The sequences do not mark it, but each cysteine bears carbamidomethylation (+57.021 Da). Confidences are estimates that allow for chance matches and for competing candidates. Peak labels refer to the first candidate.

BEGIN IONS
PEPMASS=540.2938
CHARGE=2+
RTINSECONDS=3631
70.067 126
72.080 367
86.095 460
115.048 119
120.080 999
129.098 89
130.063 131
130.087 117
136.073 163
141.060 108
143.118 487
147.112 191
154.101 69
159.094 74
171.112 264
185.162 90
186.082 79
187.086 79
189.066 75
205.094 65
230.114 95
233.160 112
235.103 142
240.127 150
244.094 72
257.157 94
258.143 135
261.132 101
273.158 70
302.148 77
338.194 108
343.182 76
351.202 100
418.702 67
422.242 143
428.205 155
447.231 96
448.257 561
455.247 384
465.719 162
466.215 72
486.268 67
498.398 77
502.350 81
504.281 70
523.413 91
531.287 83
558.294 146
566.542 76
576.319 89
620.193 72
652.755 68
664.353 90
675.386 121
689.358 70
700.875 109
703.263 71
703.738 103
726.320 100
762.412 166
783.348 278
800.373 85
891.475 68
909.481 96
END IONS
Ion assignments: y1 at 147.11, y3 at 351.20, y4 at 448.26, y5 at 576.32, y6 at 675.39, y6++ at 338.19, y7 at 762.41, y8 at 909.48, y8++ at 455.25, b2 at 171.11, b5 at 504.28, y1-NH3 at 130.09, y8-H2O at 891.48, b5-H2O at 486.27, a2 at 143.12, prec-H2O++ at 531.29, PGF internal at 302.15, immonium P at 70.07, immonium V at 72.08, immonium L/I at 86.10, immonium F at 120.08
What it could be: {"GLFSVQPGFK": "90%"}
Modified residues: none; Calculated mass: 1078.5811 Da; Observed mass: 1078.573 Da; Residues the ladder does not order: G1-L2, G8-F9

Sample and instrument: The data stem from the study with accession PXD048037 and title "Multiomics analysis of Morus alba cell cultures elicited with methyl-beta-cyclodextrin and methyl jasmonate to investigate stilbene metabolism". Derived from Morus alba. Sample conditions: material: suspension culture cells; extract: total protein, phenol extraction, tryptic digest. The digest was prepared with trypsin. The fragmentation method was CID, and the measurements were made on 6550 iFunnel Q-TOF LC/MS.